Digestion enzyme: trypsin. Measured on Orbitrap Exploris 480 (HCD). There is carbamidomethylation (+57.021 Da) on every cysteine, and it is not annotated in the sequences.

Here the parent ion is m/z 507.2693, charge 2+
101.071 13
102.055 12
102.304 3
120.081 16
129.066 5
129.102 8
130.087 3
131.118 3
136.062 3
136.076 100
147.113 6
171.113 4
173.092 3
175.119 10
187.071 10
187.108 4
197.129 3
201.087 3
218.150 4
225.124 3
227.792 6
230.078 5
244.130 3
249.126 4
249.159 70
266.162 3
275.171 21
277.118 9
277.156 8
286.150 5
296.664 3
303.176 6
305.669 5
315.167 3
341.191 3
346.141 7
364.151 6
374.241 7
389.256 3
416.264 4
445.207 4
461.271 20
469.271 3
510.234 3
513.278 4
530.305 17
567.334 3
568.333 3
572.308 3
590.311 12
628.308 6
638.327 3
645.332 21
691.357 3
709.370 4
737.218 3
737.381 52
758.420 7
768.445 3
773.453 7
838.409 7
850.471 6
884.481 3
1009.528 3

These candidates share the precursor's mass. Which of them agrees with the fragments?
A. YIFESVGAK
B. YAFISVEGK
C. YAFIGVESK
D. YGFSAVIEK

A fits best. Count of matched b and y ions: 9 for A, 2 for B, 2 for C and 2 for D.

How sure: 99%
Fragment annotation: [(101.071, "internal GA-CO"), (102.055, "imm(E)"), (120.081, "imm(F)"), (129.066, "internal GA"), (129.102, "y1-H2O"), (130.087, "y1-NH3"), (136.076, "imm(Y)"), (147.113, "y1"), (187.108, "internal SV"), (218.150, "y2"), (244.130, "internal SVG"), (249.126, "internal FE-CO"), (249.159, "a2"), (275.171, "y3"), (277.118, "internal FE"), (277.156, "b2"), (315.167, "internal SVGA"), (346.141, "internal FES-H2O"), (364.151, "internal FES"), (374.241, "y4"), (461.271, "y5"), (572.308, "y6-H2O"), (590.311, "y6"), (737.381, "y7"), (850.471, "y8")]
Likely interfering peptide: KHADSVAELGEQIDNLQR, 4+, precursor 506.51. Ions: y1 175.119, b2 266.162, y2 303.176, y3 416.264, y4 530.305, b6 638.327, y5 645.332, y6 758.420, b8 838.409